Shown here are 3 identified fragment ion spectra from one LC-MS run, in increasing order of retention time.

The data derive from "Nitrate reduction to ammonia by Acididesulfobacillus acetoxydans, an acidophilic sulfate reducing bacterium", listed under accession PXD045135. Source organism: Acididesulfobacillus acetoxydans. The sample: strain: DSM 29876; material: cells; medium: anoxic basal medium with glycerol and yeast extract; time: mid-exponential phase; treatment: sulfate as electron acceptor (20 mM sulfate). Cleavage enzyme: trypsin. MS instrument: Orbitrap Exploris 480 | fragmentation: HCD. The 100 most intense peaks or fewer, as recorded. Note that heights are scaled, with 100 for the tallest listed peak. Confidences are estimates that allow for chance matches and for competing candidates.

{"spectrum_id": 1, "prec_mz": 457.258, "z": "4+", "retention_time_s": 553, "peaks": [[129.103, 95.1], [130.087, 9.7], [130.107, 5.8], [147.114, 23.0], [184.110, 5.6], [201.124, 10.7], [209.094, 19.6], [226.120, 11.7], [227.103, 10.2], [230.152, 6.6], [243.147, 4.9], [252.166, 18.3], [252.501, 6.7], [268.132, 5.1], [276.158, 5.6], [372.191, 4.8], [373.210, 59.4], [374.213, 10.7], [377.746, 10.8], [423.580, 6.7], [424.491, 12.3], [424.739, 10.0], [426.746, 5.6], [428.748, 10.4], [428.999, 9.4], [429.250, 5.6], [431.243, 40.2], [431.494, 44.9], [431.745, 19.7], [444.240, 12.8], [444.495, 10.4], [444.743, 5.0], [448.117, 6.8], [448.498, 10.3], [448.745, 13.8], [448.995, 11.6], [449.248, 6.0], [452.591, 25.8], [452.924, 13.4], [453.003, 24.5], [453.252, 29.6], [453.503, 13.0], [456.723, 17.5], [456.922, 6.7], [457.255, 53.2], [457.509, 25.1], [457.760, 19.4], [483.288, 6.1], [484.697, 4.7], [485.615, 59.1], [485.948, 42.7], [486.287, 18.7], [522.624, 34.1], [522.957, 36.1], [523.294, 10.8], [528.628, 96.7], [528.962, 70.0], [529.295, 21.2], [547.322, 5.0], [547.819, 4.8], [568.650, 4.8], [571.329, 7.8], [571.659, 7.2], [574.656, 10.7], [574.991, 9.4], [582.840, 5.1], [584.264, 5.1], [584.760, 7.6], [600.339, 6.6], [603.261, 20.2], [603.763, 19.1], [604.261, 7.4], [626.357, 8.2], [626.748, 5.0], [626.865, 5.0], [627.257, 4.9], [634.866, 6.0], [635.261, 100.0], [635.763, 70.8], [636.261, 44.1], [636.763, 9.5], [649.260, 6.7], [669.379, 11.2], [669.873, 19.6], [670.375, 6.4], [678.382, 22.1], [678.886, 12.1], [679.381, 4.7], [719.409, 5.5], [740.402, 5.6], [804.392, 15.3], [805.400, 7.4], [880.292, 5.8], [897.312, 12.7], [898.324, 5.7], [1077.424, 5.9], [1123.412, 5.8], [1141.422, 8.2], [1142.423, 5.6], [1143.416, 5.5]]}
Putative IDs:
1. NKEVSSAQIDRGRIPR - 0.99
Modified residues: none
Formula: C75H132N28O25
Calculated monoisotopic mass: 1824.9918 Da
Matched intensity: 41%
Backbone bonds with an ion: 6 of 15
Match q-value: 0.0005
Protein match: Isoprenyl transferase (DEACI_1765, A0A8S0X6I5)
Residues: 9-24
Order not fixed by the main ion series: S6-D10, R11-R16
Peak identities: 377.746 y6++; 252.166 y6+++; 634.866 y11++; 423.580 y11+++; 678.382 y12++; 452.591 y12+++; 485.615 y13+++; 528.628 y14+++; 571.329 y15+++; 428.748 y15++++; 243.147 b2+; 372.191 b3+; 426.746 y7-NH3++; 483.288 y8-NH3++; 547.322 y9-NH3++; 582.840 y10-NH3++; 626.357 y11-NH3++; 669.379 y12-H2O++; 669.873 y12-NH3++; 719.409 y13-NH3++; 226.120 b2-NH3+; 453.252 b4-H2O+; 453.003 precursor-NH3++++; 457.255 precursor++++; 252.501 y6+++ isotope; 428.999 y15++++ isotope; 429.250 y15++++ 2nd isotope; 452.924 y12+++ isotope; 457.509 precursor++++ isotope; 457.760 precursor++++ 2nd isotope; 485.948 y13+++ isotope; 486.287 y13+++ 2nd isotope; 528.962 y14+++ isotope; 529.295 y14+++ 2nd isotope; 571.659 y15+++ isotope; 670.375 y12-NH3++ isotope; 678.886 y12++ isotope

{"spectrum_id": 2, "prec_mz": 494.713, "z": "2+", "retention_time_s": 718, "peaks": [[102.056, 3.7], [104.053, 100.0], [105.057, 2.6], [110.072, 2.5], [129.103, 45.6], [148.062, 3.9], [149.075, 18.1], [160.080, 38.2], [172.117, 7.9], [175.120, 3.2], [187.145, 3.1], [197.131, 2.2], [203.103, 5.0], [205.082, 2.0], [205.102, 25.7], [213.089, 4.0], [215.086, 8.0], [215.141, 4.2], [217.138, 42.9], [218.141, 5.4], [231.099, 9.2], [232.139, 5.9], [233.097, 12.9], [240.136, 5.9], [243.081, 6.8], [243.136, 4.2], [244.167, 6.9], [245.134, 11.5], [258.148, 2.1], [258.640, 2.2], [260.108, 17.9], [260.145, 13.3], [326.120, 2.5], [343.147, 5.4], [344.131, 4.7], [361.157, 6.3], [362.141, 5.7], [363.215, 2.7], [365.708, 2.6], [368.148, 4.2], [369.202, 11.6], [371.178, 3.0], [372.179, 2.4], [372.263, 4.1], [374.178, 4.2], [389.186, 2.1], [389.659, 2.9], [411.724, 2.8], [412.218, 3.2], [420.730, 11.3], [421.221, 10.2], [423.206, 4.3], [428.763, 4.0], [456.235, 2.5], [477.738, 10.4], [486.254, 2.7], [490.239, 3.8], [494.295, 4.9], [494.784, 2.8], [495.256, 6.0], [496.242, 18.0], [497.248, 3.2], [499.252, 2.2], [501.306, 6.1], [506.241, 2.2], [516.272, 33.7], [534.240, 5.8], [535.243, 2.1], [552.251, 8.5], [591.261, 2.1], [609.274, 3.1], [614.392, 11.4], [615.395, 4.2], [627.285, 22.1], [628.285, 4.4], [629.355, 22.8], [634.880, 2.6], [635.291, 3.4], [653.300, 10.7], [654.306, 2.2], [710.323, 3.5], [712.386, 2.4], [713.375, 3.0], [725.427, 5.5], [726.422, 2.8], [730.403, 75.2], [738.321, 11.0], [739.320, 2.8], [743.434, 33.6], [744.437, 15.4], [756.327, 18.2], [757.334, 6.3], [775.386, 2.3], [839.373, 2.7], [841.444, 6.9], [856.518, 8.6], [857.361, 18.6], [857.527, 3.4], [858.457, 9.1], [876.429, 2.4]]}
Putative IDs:
1. MTEMKYGE - 0.99
Modified residues: none
Formula: C41H65N9O15S2
Calculated monoisotopic mass: 987.4042 Da
Matched intensity: 28%
Backbone bonds with an ion: 5 of 7
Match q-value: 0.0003
Protein match: Pyruvate:ferredoxin oxidoreductase (DEACI_1060, A0A8S0XVN2)
Residues: 1171-1178
Order not fixed by the main ion series: M1-T2, M4-K5
Peak identities: 148.062 y1+; 205.082 y2+; 368.148 y3+; 627.285 y5+; 756.327 y6+; 233.097 b2+; 362.141 b3+; 609.274 y5-H2O+; 738.321 y6-H2O+; 839.373 y7-H2O+; 215.086 b2-H2O+; 344.131 b3-H2O+; 205.102 a2+; 371.178 internal EMK-H2O; 389.186 internal EMK; 423.206 internal MKY; 490.239 internal TEMK; 552.251 internal EMKY; 102.056 imm E; 104.053 imm M; 105.057 imm M isotope; 628.285 y5+ isotope; 739.320 y6-H2O+ isotope; 757.334 y6+ isotope
Further peaks fit a co-eluting peptide: MLEIEKPK (2+), giving 244.167 y2+; 245.134 b2+; 372.263 y3+; 374.178 b3+; 501.306 y4+; 614.392 y5+; 743.434 y6+; 856.518 y7+

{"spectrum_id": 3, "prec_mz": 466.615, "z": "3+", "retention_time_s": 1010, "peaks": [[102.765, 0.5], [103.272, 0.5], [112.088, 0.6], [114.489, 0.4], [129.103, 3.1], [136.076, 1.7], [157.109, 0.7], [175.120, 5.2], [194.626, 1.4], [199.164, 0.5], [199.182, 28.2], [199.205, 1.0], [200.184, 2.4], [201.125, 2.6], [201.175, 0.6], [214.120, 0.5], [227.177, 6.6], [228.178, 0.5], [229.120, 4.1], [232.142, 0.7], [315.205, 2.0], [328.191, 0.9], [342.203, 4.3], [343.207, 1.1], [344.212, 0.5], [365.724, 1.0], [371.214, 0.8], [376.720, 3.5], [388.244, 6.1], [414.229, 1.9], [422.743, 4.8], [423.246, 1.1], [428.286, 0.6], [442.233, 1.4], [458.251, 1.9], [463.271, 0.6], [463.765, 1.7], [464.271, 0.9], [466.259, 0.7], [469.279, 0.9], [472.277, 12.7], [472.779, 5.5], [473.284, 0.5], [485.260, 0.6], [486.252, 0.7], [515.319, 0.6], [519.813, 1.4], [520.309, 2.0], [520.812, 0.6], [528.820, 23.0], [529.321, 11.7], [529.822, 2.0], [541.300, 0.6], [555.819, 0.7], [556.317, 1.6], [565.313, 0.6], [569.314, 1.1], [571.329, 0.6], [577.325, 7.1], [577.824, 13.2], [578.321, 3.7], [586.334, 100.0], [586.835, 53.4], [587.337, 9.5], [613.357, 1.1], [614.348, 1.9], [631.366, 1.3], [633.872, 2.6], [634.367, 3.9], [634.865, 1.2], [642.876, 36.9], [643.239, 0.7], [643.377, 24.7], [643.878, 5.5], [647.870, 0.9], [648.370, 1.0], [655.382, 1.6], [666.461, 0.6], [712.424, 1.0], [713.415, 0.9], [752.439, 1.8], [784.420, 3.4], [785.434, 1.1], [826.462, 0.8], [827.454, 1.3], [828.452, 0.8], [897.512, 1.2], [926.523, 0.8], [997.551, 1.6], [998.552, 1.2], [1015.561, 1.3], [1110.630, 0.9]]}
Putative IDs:
1. LLDIVNVKDGRR - 0.99
Modified residues: none
Formula: C60H108N20O18
Calculated monoisotopic mass: 1396.8150 Da
Matched intensity: 90%
Backbone bonds with an ion: 9 of 11
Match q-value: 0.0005
Protein match: Sporulation protein, YlmC/YmxH (DEACI_0179, A0A8S0W563)
Residues: 8-19
Order not fixed by the main ion series: K8-D9, G10-R11
Peak identities: 175.120 y1+; 388.244 y3+; 194.626 y3++; 631.366 y5+; 365.724 y6++; 422.743 y7++; 472.277 y8++; 528.820 y9++; 586.334 y10++; 642.876 y11++; 227.177 b2+; 342.203 b3+; 157.109 y1-H2O+; 371.214 y3-NH3+; 485.260 y4-H2O+; 613.357 y5-H2O+; 712.424 y6-H2O+; 713.415 y6-NH3+; 826.462 y7-H2O+; 827.454 y7-NH3+; 414.229 y7-NH3++; 926.523 y8-NH3+; 463.271 y8-H2O++; 463.765 y8-NH3++; 519.813 y9-H2O++; 520.309 y9-NH3++; 577.325 y10-H2O++; 577.824 y10-NH3++; 633.872 y11-H2O++; 634.367 y11-NH3++; 199.182 a2+; 201.125 internal LD-CO; 214.120 internal VN; 229.120 internal LD; 442.233 internal DIVN; 112.088 imm R-NH3; 200.184 a2+ isotope; 228.178 b2+ isotope; 343.207 b3+ isotope; 344.212 b3+ 2nd isotope; 423.246 y7++ isotope; 464.271 y8-NH3++ isotope; 472.779 y8++ isotope; 473.284 y8++ 2nd isotope; 520.812 y9-NH3++ isotope; 529.321 y9++ isotope; 529.822 y9++ 2nd isotope; 578.321 y10-NH3++ isotope; 586.835 y10++ isotope; 587.337 y10++ 2nd isotope; 634.865 y11-NH3++ isotope; 643.377 y11++ isotope; 643.878 y11++ 2nd isotope; 828.452 y7-NH3+ isotope